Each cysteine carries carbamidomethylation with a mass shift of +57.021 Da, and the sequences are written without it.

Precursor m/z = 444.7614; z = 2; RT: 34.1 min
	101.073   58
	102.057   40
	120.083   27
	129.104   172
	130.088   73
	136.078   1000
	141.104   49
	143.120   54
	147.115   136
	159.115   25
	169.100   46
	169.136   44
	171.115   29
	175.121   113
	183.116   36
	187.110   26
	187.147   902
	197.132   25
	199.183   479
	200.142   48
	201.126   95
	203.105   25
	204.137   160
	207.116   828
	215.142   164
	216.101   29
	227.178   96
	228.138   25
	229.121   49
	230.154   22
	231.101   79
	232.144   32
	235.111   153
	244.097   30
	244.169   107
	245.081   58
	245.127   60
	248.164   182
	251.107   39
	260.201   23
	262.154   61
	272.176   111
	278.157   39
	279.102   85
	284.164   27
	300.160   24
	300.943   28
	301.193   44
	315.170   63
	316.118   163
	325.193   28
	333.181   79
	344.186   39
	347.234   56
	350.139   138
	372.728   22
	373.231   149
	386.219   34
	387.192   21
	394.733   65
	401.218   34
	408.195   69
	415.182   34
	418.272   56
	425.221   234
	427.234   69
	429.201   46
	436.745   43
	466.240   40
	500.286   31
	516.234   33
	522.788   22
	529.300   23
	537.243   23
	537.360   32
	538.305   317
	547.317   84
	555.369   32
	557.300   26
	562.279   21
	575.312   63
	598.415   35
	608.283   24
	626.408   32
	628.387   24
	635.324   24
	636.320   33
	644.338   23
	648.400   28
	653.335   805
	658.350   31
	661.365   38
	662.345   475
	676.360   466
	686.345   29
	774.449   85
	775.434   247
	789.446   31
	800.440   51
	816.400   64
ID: LLDEAVTK
Confidence: near certain
Modified residues: none
Chemical formula: C39H69N9O14
Theoretical neutral mass: 887.4964 Da
Observed mass: 887.508 Da
Order taken from the database: none
Explained peaks: 147.115 [y1], 248.164 [y2], 347.234 [y3], 418.272 [y4], 547.317 [y5], 662.345 [y6], 775.434 [y7], 227.178 [b2], 129.104 [y1-H2O], 130.088 [y1-NH3], 230.154 [y2-H2O], 201.126 [y4-NH3++], 644.338 [y6-H2O], 199.183 [a2], 102.057 [immonium E]
Probable co-eluting peptide: RVVISAPASGDMK, charge 3, m/z 444.25; its peaks: 278.157 [y2], 537.243 [y5], 555.369 [b5], 608.283 [y6], 626.408 [b6]

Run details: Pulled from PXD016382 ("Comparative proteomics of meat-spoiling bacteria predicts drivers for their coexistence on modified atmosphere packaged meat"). Sample conditions: material: bacterial cells; medium: meat simulation medium; time: exponential growth phase. Digest: trypsin. The instrument was Q Exactive HF-X, and the fragmentation method was HCD.